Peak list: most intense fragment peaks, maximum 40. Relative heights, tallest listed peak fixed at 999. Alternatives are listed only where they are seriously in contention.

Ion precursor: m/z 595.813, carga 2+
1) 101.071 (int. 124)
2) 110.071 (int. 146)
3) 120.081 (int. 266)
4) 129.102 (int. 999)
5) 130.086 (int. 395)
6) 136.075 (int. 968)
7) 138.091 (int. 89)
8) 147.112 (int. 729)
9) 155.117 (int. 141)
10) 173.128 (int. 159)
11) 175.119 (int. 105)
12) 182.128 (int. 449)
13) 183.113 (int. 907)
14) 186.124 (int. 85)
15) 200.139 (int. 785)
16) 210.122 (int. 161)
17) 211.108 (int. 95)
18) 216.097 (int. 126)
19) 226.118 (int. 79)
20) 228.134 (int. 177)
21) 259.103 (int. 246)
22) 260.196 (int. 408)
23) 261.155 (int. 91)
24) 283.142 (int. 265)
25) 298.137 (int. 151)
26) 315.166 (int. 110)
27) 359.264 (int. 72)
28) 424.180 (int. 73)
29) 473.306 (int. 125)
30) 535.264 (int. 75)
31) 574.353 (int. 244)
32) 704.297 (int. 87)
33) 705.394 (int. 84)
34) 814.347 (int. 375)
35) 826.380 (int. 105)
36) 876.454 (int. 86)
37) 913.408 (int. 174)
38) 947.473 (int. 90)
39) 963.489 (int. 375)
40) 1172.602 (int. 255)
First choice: QVSGNMTNVIK
Probability correct: 0.99
Other candidates: -
Elemental formula: C49H87N15O17S
Share of listed intensity explained: 58%
Bond coverage: 8 of 10
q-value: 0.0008
Neutral mass: 1189.611 Da
Order taken from the database: Q1-V2, G4-N5
Matched peaks: 147.112 = y1, 260.196 = y2, 359.264 = y3, 473.306 = y4, 574.353 = y5, 705.394 = y6, 876.454 = y8, 963.489 = y9, 228.134 = b2, 315.166 = b3, 129.102 = y1-H2O, 130.086 = y1-NH3, 210.122 = b2-H2O, 211.108 = b2-NH3, 298.137 = b3-NH3, 814.347 = b8-H2O, 913.408 = b9-H2O, 101.071 = a1, 200.139 = a2, 216.097 = int. TN, 259.103 = int. SGN

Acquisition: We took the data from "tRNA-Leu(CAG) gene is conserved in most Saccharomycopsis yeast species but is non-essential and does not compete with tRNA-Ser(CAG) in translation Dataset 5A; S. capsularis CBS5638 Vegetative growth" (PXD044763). The material is from Saccharomycopsis capsularis. Sample conditions: strain: CBS5638; material: cells; time: 3 days (vegetative growth); medium: YPD agar. The sample was digested using trypsin. The experiment used Q Exactive as its mass spectrometer. Where isotope peaks gave a fragment's charge, it was converted to its singly charged m/z.